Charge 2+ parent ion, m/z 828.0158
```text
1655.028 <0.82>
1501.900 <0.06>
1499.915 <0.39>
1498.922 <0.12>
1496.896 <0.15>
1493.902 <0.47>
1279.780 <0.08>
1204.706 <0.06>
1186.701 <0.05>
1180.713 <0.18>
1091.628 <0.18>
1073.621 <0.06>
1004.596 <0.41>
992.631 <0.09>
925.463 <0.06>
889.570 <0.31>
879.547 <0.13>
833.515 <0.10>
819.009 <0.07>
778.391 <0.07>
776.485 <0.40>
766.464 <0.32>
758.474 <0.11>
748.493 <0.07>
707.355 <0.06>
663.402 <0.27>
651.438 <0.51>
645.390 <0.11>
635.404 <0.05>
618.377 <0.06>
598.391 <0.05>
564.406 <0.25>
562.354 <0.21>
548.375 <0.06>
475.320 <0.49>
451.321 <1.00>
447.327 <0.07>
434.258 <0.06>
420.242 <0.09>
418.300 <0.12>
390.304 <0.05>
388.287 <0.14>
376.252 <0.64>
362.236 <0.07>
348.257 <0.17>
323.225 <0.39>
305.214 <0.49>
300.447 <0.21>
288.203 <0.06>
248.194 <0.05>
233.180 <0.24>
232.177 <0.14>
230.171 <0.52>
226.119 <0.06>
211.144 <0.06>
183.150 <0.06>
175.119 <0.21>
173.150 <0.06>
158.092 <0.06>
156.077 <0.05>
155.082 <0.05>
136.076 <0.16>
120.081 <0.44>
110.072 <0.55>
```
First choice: (tmtpro)-AVSTLIDSLK(tmtpro) (0.99)
Modifications: a TMTpro tag on the N-terminus and a TMTpro tag on K10 | Error: +0.5 ppm | Backbone bonds with an ion: 9 of 9 | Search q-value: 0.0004 | Organism: Homo sapiens | Precursor neutral mass: 1654.017 Da
Fragment assignments: 451.321 is y1 | 564.406 is y2 | 651.438 is y3 | 766.464 is y4 | 879.547 is y5 | 992.631 is y6 | 1180.713 is y8 | 1279.780 is y9 | 376.252 is b1 | 475.320 is b2 | 562.354 is b3 | 663.402 is b4 | 776.485 is b5 | 889.570 is b6 | 1004.596 is b7 | 1091.628 is b8 | 1204.706 is b9 | 645.390 is b4-H2O | 758.474 is b5-H2O | 1073.621 is b8-H2O | 1186.701 is b9-H2O | 348.257 is a1 | 447.327 is a2 | 635.404 is a4 | 748.493 is a5 | 819.009 is precursor-H2O 2+ | 1655.028 is precursor | 305.214 is tag ion

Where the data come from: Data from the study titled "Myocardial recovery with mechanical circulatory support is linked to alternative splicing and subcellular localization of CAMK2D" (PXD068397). Sampled organism(s): Homo sapiens. The protease here was trypsin. Instrument of acquisition: Q Exactive HF-X. Fragment m/z values are singly charged equivalents where a charge could be assigned, and as recorded otherwise.